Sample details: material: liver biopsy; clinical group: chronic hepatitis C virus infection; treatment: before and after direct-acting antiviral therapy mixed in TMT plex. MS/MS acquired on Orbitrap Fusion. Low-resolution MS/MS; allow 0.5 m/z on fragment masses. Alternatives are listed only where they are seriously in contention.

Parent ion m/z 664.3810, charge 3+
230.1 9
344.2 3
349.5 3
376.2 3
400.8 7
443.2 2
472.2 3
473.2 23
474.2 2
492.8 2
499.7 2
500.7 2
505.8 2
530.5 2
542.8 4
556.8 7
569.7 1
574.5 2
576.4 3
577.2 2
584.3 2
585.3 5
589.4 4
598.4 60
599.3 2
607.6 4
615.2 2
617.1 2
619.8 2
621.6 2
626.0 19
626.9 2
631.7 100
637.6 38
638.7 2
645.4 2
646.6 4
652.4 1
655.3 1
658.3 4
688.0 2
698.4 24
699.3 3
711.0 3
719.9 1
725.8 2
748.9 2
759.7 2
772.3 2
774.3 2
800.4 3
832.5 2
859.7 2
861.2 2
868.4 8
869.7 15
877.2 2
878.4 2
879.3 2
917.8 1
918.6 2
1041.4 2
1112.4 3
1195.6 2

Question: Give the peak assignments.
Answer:
| m/z | ion |
|---|---|
| 376.2 | y1 +K[TMT6plex] |
| 473.2 | y2 +P |
| 698.4 | y4 +PQ |
| 344.2 | b1 +[TMT6plex]-N |
| 443.2 | b2 +V |
| 800.4 | b3 +K[TMT6plex] |
| 400.8 | b3²⁺ |
| 492.8 | b5²⁺ +PS |
| 556.8 | b6²⁺ +Q |
| 1195.6 | b7-H3PO4 |
| 598.4 | b7-H3PO4²⁺ |
| 711.0 | b9-H3PO4²⁺ |
| 631.7 | prec-H3PO4³⁺ |
| 474.2 | y2+i |
| 699.3 | y4+i |

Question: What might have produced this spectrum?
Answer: [TMT6plex]-NVK[TMT6plex]PSQT[Phospho]PQPK[TMT6plex]
Posterior probability: 99%